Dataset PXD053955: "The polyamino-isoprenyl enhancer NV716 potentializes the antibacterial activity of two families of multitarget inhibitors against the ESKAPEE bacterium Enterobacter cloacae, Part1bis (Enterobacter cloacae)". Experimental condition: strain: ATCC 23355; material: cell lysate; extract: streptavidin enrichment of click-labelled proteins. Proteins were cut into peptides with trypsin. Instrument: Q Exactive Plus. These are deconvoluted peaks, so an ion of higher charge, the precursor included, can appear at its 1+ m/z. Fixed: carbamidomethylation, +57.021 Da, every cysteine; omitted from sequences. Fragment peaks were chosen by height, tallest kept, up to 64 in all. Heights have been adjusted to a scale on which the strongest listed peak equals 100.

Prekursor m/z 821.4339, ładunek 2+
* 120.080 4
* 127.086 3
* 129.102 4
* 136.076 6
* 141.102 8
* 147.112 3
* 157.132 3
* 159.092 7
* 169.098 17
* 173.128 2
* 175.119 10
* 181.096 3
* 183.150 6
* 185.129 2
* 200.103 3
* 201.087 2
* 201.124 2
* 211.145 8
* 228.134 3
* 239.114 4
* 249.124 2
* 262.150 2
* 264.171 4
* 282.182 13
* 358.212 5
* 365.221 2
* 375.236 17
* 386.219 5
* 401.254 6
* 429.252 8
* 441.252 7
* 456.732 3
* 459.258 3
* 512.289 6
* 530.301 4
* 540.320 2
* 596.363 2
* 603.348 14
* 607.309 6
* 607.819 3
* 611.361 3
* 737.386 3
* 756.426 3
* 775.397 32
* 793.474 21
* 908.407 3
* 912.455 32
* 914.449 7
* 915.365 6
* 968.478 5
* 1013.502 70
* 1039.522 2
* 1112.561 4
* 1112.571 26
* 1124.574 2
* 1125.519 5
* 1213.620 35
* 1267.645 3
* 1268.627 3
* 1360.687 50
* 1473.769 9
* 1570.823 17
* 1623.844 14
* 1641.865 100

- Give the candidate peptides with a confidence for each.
  APIFTVTHGDIDLSR, firm, 99%

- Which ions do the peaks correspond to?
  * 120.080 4 [F immonium]
* 127.086 3 [none]
* 129.102 4 [none]
* 136.076 6 [none]
* 141.102 8 [a2]
* 147.112 3 [none]
* 157.132 3 [none]
* 159.092 7 [none]
* 169.098 17 [b2]
* 173.128 2 [internal TV-CO]
* 175.119 10 [y1]
* 181.096 3 [none]
* 183.150 6 [internal PI-CO]
* 185.129 2 [none]
* 200.103 3 [none]
* 201.087 2 [none]
* 201.124 2 [internal TV]
* 211.145 8 [internal PI]
* 228.134 3 [none]
* 239.114 4 [internal TH]
* 249.124 2 [internal FT]
* 262.150 2 [y2]
* 264.171 4 [b3-H2O]
* 282.182 13 [b3]
* 358.212 5 [y3-NH3]
* 365.221 2 [none]
* 375.236 17 [y3]
* 386.219 5 [none]
* 401.254 6 [a4]
* 429.252 8 [b4]
* 441.252 7 [none]
* 456.732 3 [y8^2]
* 459.258 3 [internal PIFT]
* 512.289 6 [b5-H2O]
* 530.301 4 [b5]
* 540.320 2 [none]
* 596.363 2 [none]
* 603.348 14 [y5]
* 607.309 6 [y11^2]
* 607.819 3 [none]
* 611.361 3 [b6-H2O]
* 737.386 3 [y13^2]
* 756.426 3 [none]
* 775.397 32 [y7]
* 793.474 21 [none]
* 908.407 3 [none]
* 912.455 32 [y8]
* 914.449 7 [none]
* 915.365 6 [none]
* 968.478 5 [none]
* 1013.502 70 [y9]
* 1039.522 2 [b10]
* 1112.561 4 [none]
* 1112.571 26 [y10]
* 1124.574 2 [none]
* 1125.519 5 [none]
* 1213.620 35 [y11]
* 1267.645 3 [b12]
* 1268.627 3 [none]
* 1360.687 50 [y12]
* 1473.769 9 [y13]
* 1570.823 17 [y14]
* 1623.844 14 [none]
* 1641.865 100 [precursor]

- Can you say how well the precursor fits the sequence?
  With a calculated m/z of 821.4334, the error comes to +0.6 ppm.